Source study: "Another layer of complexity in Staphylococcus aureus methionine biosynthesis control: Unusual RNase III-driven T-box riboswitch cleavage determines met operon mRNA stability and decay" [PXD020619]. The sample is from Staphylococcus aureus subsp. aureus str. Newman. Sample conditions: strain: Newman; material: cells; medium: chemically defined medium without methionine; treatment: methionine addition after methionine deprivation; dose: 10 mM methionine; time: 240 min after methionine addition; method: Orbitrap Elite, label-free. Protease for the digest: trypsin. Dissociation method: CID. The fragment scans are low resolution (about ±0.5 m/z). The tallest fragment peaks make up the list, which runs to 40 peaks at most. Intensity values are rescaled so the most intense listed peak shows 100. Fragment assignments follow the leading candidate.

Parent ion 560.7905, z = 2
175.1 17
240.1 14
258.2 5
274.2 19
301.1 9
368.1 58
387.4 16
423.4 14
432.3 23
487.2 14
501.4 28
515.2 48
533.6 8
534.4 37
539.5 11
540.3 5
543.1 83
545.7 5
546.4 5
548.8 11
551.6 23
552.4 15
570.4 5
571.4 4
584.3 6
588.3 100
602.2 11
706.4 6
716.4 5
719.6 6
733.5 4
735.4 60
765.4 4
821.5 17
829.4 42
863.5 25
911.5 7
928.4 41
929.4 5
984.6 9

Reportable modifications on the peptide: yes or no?
None.

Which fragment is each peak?
175.1 [y1+ +R], 274.2 [y2+ +V], 387.4 [y3+ +L], 501.4 [y4+ +N], 588.3 [y5+ +S], 735.4 [y6+ +F], 863.5 [y7+ +Q], 432.3 [y7++], 258.2 [b2+ +EQ], 570.4 [y5-H2O+], 423.4 [y7-H2O++], 240.1 [b2-H2O+], 368.1 [b3-H2O+], 515.2 [b4-H2O+], 602.2 [b5-H2O+], 716.4 [b6-H2O+], 829.4 [b7-H2O+], 928.4 [b8-H2O+], 706.4 [a6+], 551.6 [precursor-H2O++]

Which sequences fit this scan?
EQQFSNLVR (confident)

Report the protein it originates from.
Uncharacterized protein (NWMN_0120, A0A0H3K6D7), residues 10 to 18.

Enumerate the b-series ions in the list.
b2.

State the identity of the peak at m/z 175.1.
The m/z 175.1 peak is y1+, meaning the last residue (R), charge 1+.

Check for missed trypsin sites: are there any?
It has none.